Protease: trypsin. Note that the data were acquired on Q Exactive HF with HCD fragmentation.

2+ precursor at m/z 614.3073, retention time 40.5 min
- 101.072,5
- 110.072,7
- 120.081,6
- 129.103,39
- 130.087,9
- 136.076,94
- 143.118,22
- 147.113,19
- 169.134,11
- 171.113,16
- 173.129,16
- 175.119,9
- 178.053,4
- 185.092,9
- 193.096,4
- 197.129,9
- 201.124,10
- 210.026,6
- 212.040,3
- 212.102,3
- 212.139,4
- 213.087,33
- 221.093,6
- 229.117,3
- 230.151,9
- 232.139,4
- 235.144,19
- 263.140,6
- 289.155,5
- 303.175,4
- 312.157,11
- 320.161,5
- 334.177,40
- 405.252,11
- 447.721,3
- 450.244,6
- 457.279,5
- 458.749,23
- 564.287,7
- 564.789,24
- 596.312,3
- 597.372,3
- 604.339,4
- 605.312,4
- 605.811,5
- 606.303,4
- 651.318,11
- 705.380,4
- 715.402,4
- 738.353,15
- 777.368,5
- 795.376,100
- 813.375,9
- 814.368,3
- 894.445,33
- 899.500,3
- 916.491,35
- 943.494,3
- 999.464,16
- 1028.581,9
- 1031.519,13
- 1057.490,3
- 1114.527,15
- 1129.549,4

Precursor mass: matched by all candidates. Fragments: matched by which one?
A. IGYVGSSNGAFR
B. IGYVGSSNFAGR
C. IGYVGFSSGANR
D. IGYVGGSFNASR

Which one? B, IGYVGSSNFAGR. In terms of matched b and y ions, the counts are 12 for A, 14 for B, 9 for C and 9 for D.

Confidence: 90%
Annotation: 175.119 = y1, 232.139 = y2, 303.175 = y3, 450.244 = y4, 564.287 = y5, 651.318 = y6, 738.353 = y7, 795.376 = y8, 894.445 = y9, 447.721 = y9++, 1057.490 = y10, 1114.527 = y11, 171.113 = b2, 334.177 = b3, 777.368 = y8-H2O, 143.118 = a2, 605.312 = p-H2O++, 193.096 = int. GY-CO, 221.093 = int. GY, 235.144 = int. YV-CO, 263.140 = int. YV, 320.161 = int. GYV, 120.081 = immonium F, 136.076 = immonium Y, 605.811 = p-H2O++ 13C
Probable co-eluting peptide: VPDPNTFGGPVK, 2+, precursor 614.32. Ions: 147.113 = y1, 197.129 = b2, 312.157 = b3, 457.279 = y5, 916.491 = y9, 1031.519 = y10